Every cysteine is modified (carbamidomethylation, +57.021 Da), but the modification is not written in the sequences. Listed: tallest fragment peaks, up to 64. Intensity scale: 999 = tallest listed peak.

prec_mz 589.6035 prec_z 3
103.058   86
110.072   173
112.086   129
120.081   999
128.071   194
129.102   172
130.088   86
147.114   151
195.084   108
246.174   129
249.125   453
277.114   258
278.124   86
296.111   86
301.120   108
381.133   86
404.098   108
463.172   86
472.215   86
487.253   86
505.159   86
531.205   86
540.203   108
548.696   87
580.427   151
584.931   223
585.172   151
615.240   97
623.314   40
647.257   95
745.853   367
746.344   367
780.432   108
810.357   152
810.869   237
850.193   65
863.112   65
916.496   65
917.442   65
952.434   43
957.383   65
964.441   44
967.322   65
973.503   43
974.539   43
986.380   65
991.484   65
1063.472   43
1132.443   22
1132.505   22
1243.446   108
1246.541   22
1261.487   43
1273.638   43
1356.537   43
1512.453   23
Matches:
1. FEGCYHGHADSFLVK (confidence 0.99)
Formula: C80H111N21O23S
Calculated mass: 1765.7882 Da
Error: +0.2 ppm
Matched intensity: 45%
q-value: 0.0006
Residues the ladder does not order: G3-C4, Y5-H6, H8-S11, F12-V14
Annotated peaks:
110.072	Imm-H
120.081	Imm-F
129.102	y1-H2O+
130.088	y1-NH3+
147.114	y1+
249.125	a2+
277.114	b2+
487.253	y9++
745.853	y13++
810.357	y14++
916.496	y8+
973.503	y9+
1243.446	b11-H2O+
1261.487	b11+
1273.638	y11+

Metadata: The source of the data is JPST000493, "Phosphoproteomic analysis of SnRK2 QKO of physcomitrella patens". The sample: organism: Physcomitrella patens. Protease: trypsin. Mass spectrometer: TripleTOF 5600.